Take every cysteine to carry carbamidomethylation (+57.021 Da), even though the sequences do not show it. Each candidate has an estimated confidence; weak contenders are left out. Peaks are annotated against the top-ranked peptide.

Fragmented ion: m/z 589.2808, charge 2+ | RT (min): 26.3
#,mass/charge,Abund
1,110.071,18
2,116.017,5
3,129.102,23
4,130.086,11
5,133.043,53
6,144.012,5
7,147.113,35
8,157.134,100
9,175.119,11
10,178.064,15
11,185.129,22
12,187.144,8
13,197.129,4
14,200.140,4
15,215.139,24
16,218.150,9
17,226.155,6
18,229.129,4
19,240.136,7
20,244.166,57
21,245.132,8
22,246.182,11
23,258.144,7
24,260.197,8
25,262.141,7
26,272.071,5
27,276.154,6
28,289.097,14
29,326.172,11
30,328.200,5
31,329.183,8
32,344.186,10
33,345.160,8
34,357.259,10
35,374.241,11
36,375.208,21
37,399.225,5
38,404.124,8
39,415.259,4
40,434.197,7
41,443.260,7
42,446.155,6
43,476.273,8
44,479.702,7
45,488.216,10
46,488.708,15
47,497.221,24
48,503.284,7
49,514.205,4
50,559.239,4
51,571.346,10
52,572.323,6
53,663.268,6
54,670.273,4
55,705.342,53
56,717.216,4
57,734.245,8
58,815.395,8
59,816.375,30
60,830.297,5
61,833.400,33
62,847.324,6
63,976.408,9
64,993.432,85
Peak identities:
147.113 y1
260.197 y2
374.241 y3
503.284 y4
705.342 y6
833.400 y7
993.432 y8
497.221 y8++
185.129 b2
345.160 b3
129.102 y1-H2O
130.086 y1-NH3
815.395 y7-H2O
816.375 y7-NH3
976.408 y8-NH3
488.216 y8-H2O++
488.708 y8-NH3++
157.134 a2
289.097 internal CQ
404.124 internal CQD
446.155 internal DSEN
133.043 C(cam) immonium
Plausible peptides:
#1 AICQDSENIK | 0.99
Explained intensity: 60%; Bond coverage: 7 of 9; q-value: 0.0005; From protein: Amine oxidase (si:ch211-127i16.2, A0A8M9Q381); Location: 247-256; Protein's organism: Danio rerio

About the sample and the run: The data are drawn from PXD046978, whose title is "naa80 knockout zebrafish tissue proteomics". In terms of species, the sample is from Danio rerio. Zebrafish carrying CRISPR knockout alleles of naa80, the actin N-terminal acetyltransferase, were used to test whether Naa80 acetylates actins in vivo. Skeletal muscle, heart and gut from wild-type, heterozygous and homozygous (two allele) adult fish were analysed by shotgun proteomics to read actin N-terminal acetylation status. Conditions of this sample: material: gut; genotype: wild type. Digestion protease: trypsin. Acquisition: HCD on Orbitrap Exploris 480.